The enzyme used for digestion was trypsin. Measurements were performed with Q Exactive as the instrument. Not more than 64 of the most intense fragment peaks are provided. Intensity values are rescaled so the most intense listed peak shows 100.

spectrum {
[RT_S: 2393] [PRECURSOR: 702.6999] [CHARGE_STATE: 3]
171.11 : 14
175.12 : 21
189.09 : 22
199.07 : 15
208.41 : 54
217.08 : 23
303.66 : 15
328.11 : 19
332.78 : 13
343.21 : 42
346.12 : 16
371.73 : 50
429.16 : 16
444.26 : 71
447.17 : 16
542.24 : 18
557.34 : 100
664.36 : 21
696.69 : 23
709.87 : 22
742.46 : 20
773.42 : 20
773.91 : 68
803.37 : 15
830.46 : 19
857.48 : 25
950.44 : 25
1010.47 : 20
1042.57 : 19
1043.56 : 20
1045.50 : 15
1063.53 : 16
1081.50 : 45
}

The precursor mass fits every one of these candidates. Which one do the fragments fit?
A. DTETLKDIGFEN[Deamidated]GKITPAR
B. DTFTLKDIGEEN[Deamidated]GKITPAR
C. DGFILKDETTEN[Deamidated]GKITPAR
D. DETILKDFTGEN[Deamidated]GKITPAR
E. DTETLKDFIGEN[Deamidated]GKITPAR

E, sequence DTETLKDFIGEN[Deamidated]GKITPAR. Matched b and y ions: 14 for A, 8 for B, 7 for C, 10 for D and 17 for E.

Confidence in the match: 0.99
Peak annotations: int(IG) (171.11), y1 (175.12), a2 (189.09), b2-H2O (199.07), b2 (217.08), b3-H2O (328.11), y3 (343.21), b3 (346.12), y7++ (371.73), b4-H2O (429.16), y4 (444.26), b4 (447.17), b5-H2O (542.24), y5 (557.34), y18+++ (664.36), prec-H2O+++ (696.69), y13++ (709.87), y7 (742.46), y14++ (773.91), b7 (803.37), y15++ (830.46), y8 (857.48), b8 (950.44), y10 (1043.56), b9-H2O (1045.50), b9 (1063.53)